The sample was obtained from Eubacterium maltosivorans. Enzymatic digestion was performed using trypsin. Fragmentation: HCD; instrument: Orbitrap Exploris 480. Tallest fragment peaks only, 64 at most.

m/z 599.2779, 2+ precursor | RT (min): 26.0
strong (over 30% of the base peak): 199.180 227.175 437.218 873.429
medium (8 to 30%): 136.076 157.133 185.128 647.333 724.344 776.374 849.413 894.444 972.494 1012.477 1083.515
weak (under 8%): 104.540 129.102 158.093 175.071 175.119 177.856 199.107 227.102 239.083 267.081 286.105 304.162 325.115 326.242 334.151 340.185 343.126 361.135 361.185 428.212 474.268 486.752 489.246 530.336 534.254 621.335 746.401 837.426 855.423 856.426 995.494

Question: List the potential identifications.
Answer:
* DSTGICFIGER: probable, 90%

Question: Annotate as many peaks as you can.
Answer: 724.344 (y6), 894.444 (y8), 175.119 (y1), 621.335 (y5), 343.126 (b4-H2O), 837.426 (y7), 995.494 (y9), 304.162 (y2), 175.071 (a2), 361.135 (b4), 286.105 (b3-H2O), 489.246 (y9-H2O^2), 361.185 (y3), 474.268 (y4), 158.093 (y1-NH3)
Probably co-isolated: LIVPELTEER, charge 2, m/z 599.84; its peaks: 227.175 (b2), 326.242 (b3), 534.254 (y4), 647.333 (y5), 776.374 (y6), 873.429 (y7), 972.494 (y8)